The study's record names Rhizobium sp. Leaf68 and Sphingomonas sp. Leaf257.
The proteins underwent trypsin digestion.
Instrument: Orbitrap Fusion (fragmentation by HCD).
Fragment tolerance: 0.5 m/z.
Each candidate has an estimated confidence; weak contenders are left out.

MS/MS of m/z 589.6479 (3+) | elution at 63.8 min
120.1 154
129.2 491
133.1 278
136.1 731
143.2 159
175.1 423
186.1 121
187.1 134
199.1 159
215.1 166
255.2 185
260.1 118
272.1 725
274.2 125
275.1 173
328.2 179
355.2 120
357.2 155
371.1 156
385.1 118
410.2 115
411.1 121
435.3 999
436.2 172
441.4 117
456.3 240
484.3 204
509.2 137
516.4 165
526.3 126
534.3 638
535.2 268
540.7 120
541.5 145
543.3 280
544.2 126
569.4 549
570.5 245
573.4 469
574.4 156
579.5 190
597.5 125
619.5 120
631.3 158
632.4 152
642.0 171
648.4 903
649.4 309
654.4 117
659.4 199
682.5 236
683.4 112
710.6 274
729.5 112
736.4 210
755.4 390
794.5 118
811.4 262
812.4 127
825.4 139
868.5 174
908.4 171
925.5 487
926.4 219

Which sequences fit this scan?
1) IKDVILC(cam)GGYNVYPR | secure

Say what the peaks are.
136.1 (imm Y); 175.1 (y1); 255.2 (y2-NH3); 272.1 (y2); 357.2 (b3); 435.3 (y3); 436.2 (y3 M+1); 441.4 (b8-H2O^2); 456.3 (b4); 534.3 (y4); 535.2 (y4 M+1); 543.3 (y9^2); 569.4 (b5); 570.5 (b5 M+1); 631.3 (y5-NH3); 648.4 (y5); 649.4 (y5 M+1); 682.5 (b6); 683.4 (b6 M+1); 811.4 (y6); 812.4 (y6 M+1); 868.5 (y7); 925.5 (y8); 926.4 (y8 M+1)

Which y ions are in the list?
y1, y2, y3, y4, y5, y6, y7, y8 and y9.

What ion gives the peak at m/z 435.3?
Peak at m/z 435.3, assigned y3: the last 3 residues (YPR), charge 1+.